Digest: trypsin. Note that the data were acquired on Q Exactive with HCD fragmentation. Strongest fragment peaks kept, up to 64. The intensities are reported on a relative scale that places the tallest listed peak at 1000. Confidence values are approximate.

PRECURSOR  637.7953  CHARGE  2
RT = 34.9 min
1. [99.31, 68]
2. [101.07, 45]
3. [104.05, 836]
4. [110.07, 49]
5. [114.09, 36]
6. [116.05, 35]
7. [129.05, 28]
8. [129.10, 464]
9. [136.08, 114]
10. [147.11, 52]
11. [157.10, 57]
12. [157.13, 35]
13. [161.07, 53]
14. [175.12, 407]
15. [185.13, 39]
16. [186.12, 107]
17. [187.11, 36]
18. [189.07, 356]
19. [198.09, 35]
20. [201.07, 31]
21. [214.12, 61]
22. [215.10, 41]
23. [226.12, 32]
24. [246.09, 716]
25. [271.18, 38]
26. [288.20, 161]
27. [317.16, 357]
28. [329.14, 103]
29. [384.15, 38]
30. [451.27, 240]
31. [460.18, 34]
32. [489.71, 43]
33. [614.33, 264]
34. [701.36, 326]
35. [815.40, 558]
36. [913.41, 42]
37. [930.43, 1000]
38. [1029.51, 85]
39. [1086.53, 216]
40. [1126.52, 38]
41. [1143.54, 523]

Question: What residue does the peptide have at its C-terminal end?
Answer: Arginine, i.e. R.

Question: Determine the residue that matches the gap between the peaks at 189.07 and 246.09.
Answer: For a gap of 57.02, the match is glycine (G), with residue mass 57.02.

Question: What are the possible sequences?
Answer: MGGVDNSYYLR
P(correct): 99%

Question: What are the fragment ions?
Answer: 104.05: imm(M), 129.10: GV-CO internal, 136.08: imm(Y), 157.10: GV internal, 161.07: a2, 175.12: y1, 187.11: VD-CO internal, 189.07: b2, 214.12: GGV internal, 215.10: VD internal, 246.09: b3, 271.18: y2-NH3, 288.20: y2, 329.14: VDN internal, 451.27: y3, 460.18: b5, 614.33: y4, 701.36: y5, 815.40: y6, 913.41: y7-NH3, 930.43: y7, 1029.51: y8, 1086.53: y9, 1126.52: y10-NH3, 1143.54: y10

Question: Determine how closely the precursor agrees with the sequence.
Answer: Theoretical m/z 637.7953; mass error -0.1 ppm.

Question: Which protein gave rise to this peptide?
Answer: Protein SQS1 (SQS1, P53866), residues 401 to 411.

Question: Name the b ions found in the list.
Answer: b2, b3 and b5.